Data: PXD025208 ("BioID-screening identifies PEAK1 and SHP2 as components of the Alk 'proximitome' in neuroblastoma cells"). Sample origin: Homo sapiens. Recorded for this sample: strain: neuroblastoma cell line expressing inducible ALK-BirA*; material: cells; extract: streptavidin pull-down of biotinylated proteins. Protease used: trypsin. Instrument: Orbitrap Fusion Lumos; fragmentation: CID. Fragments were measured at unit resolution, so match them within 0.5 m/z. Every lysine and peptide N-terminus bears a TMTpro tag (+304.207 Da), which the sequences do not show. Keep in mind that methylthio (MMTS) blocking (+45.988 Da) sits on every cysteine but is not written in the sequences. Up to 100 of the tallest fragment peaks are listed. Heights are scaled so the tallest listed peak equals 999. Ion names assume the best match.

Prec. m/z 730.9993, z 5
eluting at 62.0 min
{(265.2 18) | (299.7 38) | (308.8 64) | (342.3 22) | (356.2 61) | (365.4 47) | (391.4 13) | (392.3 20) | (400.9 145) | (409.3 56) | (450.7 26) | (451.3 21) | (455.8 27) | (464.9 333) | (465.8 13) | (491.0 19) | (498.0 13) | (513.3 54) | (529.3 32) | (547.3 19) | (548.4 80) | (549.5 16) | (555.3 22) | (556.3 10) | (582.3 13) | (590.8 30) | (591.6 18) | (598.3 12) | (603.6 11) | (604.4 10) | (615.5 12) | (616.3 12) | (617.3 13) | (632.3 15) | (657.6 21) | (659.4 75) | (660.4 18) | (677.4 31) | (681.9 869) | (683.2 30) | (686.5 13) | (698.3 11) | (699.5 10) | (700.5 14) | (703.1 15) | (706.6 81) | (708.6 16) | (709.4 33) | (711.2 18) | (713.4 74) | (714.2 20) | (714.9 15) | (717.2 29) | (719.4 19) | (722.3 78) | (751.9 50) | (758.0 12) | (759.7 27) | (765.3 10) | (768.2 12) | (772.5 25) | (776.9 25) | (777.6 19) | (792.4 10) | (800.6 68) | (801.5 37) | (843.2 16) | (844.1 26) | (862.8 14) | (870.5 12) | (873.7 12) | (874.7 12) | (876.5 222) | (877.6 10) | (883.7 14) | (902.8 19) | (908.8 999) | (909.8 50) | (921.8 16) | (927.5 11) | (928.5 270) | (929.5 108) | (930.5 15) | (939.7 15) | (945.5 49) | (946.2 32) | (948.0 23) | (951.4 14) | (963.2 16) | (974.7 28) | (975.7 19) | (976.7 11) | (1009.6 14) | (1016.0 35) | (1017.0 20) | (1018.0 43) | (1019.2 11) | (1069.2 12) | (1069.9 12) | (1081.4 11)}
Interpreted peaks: 451.3 [y1]; 548.4 [y2]; 876.5 [y18³⁺]; 908.8 [y19³⁺]; 392.3 [b1]; 529.3 [b2]; 800.6 [b5]; 400.9 [b5²⁺]; 928.5 [b6]; 464.9 [b6²⁺]; 549.5 [y2 isotope]; 801.5 [b5 isotope]; 929.5 [b6 isotope]
Match: SHSLAQPPEFDSGVETFSIHAEKPK
Reliability: 0.99
Other possibilities: none in contention
Modified residues: only the fixed ones
Precursor mass error: +1.1 ppm
Explained intensity: 44%
Protein match: Tight junction protein 1 (TJP1, Q07157)
Organism: Homo sapiens
Neutral mass: 3649.960 Da